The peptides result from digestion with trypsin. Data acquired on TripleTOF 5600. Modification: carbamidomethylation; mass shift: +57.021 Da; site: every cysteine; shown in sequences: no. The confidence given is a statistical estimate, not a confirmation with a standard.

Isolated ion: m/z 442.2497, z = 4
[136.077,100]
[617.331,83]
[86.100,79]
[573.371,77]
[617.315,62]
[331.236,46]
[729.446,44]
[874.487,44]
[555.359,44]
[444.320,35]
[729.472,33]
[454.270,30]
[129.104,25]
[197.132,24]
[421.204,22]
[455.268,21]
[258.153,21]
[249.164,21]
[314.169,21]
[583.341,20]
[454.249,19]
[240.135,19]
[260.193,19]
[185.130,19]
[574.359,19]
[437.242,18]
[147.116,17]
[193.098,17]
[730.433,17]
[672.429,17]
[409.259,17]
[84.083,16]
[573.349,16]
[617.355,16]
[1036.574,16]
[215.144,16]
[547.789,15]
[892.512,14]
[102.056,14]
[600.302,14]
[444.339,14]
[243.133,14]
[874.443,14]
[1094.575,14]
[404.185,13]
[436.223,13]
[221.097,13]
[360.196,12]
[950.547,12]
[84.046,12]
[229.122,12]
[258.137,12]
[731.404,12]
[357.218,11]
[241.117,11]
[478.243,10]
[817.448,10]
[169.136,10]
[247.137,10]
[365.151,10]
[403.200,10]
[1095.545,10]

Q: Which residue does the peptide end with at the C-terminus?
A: Lysine [K].

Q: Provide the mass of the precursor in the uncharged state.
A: 1764.970 Da, which is the difference m/z − 1.00728 multiplied by 4.

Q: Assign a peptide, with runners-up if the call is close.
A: KEPVYLSGYGVELAIK
Match probability: 99%

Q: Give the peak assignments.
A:
Imm-E-18	84.05
Imm-E	102.06
y1-18	129.10
Imm-Y	136.08
int(LA)	185.13
b2-18	240.14
b2-17	241.12
int(EL)	243.13
y2	260.19
y3	331.24
int(PVY)	360.20
b4-17	437.24
y4	444.32
b4	454.27
b10(2+)	547.79
y5-18	555.36
y5	573.37
b5-17	600.30
b5	617.33
y6	672.43
y7	729.45
b7	817.45
y8-18	874.49
y8	892.51
y10	1036.57

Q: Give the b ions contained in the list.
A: b4, b5, b7 and b10.

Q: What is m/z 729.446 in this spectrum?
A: Peak at m/z 729.446, assigned y7: the last 7 residues (GVELAIK), charge 1+.

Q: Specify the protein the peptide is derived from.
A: UDP-glucose:glycoprotein glucosyltransferase 1 (UGGT1, Q9NYU2), residues 236 to 251.

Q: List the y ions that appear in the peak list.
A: y2, y3, y4, y5, y6, y7, y8 and y10.